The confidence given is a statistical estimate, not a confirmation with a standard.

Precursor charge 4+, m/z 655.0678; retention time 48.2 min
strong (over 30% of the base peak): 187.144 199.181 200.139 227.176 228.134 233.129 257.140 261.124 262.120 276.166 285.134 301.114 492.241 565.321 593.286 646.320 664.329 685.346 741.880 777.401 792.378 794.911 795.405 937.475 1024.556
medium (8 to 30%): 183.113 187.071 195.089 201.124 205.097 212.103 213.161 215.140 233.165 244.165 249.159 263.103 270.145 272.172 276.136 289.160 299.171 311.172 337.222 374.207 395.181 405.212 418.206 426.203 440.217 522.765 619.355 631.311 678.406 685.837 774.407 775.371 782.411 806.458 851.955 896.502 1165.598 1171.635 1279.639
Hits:
* IIFNLNDFETKEDM(+15.99)VQATSETR | 0.90
Formula: C112H177N29O41S
Bond coverage: 7 of 21
Taxon: Mus musculus
Precursor neutral mass: 2616.242 Da
Stretches of unproven order: F3-V15, T21-R22
Peak identities:
m/z 276.166: y2 +TR
m/z 405.212: y3 +E
m/z 492.241: y4 +S
m/z 593.286: y5 +T
m/z 664.329: y6 +A
m/z 792.378: y7 +Q
m/z 227.176: b2 +II
m/z 646.320: y6-H2O
m/z 775.371: y7-NH3
m/z 199.181: a2
m/z 299.171: VQA internal

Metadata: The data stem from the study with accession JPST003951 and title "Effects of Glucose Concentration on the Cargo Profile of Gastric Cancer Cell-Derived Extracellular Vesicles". The sample analysed here came from Mus musculus. Experimental condition: strain: GAN-KP gastric cancer cells; material: extracellular vesicles from conditioned medium. The digesting enzyme was trypsin. Run on Q Exactive.